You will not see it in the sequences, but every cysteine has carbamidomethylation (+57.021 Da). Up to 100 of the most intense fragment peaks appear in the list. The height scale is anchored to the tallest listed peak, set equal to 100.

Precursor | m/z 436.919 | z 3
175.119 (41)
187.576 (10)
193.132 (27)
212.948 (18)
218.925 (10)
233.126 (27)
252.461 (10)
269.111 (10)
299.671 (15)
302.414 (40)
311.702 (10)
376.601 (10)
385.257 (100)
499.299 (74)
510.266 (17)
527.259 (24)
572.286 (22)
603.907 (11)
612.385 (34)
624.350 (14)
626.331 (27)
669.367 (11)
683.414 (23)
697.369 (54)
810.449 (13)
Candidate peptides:
#1 (+26.02)-KGEWVALNPLR	65%
#2 something unlisted	35%
Observed mass: 1307.735 Da
Peaks accounted for:
| m/z | ion |
|---|---|
| 385.257 | y3 |
| 499.299 | y4 |
| 697.369 | b6 |
| 175.119 | y1 |
| 612.385 | y5 |
| 193.132 | y3 2+ |
| 626.331 | b5 |
| 527.259 | b4 |
| 683.414 | y6 |
| 810.449 | b7 |

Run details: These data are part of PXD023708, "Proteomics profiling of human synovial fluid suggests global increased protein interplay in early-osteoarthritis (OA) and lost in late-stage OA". The biological source of the sample is Homo sapiens. The protein sample was treated with trypsin for digestion. These are HCD spectra acquired on Q Exactive HF-X.